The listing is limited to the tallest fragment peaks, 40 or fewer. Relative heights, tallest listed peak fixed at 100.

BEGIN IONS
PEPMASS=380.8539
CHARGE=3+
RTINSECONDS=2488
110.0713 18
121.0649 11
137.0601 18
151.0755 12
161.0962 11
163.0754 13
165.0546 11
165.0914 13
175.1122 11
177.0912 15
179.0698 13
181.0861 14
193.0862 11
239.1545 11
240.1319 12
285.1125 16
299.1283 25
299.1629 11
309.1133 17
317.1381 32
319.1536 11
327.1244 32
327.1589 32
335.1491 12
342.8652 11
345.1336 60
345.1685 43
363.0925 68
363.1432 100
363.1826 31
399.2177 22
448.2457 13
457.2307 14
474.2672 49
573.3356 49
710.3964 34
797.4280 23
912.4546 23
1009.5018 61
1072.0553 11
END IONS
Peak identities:
- y4, 474.2672
- y5 +V, 573.3356
- y6 +H, 710.3964
- y7 +S, 797.4280
- y7 2+, 399.2177
- y8 +D, 912.4546
- y9 +P, 1009.5018
- imm(H), 110.0713
Ranked matches:
* MPDSHVGREL - high
PTMs: none | Calculated mass: 1139.5393 Da | Mass error: +0.5 ppm | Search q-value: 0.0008 | From protein: Rho guanine nucleotide exchange factor 10-like protein (ARHGEF10L, Q9HCE6) | Location: 1156-1165 | Order not shown by the fragments: G7-L10

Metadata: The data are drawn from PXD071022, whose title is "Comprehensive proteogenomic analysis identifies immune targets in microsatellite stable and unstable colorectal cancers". Organism(s): Homo sapiens. Sample conditions: material: primary tumor tissue (rectum); clinical group: rectum adenocarcinoma; extract: HLA class I peptides (W6/32 immunoprecipitation). No protease step here; the peptides were measured undigested. Source instrument: Orbitrap Ascend.